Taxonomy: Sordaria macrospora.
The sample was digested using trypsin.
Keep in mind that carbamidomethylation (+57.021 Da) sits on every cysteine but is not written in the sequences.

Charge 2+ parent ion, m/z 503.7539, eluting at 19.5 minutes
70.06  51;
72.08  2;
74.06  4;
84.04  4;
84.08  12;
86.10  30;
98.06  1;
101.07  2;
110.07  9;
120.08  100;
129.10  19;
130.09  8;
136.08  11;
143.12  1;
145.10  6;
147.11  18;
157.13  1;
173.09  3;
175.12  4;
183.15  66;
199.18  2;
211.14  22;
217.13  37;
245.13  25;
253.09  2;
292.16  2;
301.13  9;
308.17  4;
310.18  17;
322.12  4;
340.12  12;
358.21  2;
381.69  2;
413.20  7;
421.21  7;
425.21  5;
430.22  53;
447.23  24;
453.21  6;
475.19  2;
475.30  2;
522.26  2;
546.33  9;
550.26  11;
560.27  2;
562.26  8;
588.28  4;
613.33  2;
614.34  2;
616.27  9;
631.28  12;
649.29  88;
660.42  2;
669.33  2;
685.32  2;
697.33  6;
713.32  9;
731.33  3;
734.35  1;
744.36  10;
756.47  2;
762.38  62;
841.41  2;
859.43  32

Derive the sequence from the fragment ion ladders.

From precursor m/z 503.7539 and charge 2+, the neutral mass comes to 1005.493 Da.

y-ion series, C-terminus onward, starting at 19.018 (water plus a proton):
y1 147.11: +128.09 = K
y2 310.18: +163.07 = Y
y3 447.23: +137.05 = H
y4 562.26: +115.03 = D
y5 649.29: +87.03 = S
y6 762.38: +113.09 = L/I
y7 859.43: +97.05 = P
From the last y ion to the intact peptide (MH+): 147.07 = F

b-ion ladder, read starting at the N-terminus, from a single proton (1.007):
b2 245.13: +244.12 = maybe F + P, or L/I + M; order not shown
b3 358.21: +113.08 = L/I
b5 560.27: +202.06 = maybe A + M, or D + S; order not shown
b6 697.33: +137.06 = H
Going from the last b ion to the whole peptide (MH+ minus water): 291.16 = maybe K + Y; order not shown

The matching sequence is FPISDHYK, which has a calculated mass of 1005.492 Da. The ladders do not distinguish L from I.

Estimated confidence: almost certain, 99%
What each peak is:
84.08: K-NH3 immonium
86.10: L/I immonium
110.07: H immonium
120.08: F immonium
129.10: y(1)-H2O
130.09: y(1)-NH3
136.08: Y immonium
147.11: y(1)
183.15: internal-PI-CO
211.14: internal-PI
217.13: a(2)
245.13: b(2)
253.09: internal-DH
292.16: y(2)-H2O
301.13: internal-HY
310.18: y(2)
322.12: internal-SDH-H2O
340.12: internal-SDH
358.21: b(3)
381.69: y(6)^2+
413.20: internal-PISD
421.21: y(7)-H2O^2+
430.22: y(7)^2+
447.23: y(3)
453.21: internal-ISDH
550.26: internal-PISDH
560.27: b(5)
562.26: y(4)
631.28: y(5)-H2O
649.29: y(5)
669.33: a(6)
697.33: b(6)
713.32: internal-PISDHY
744.36: y(6)-H2O
762.38: y(6)
841.41: y(7)-H2O
859.43: y(7)
Apparently also in the isolation window: AVHIDQSPLAATKR, 3+, precursor 502.95. Ions: y(1) 175.12, b(3) 308.17, y(4) 475.30, y(5) 546.33, y(7) 756.47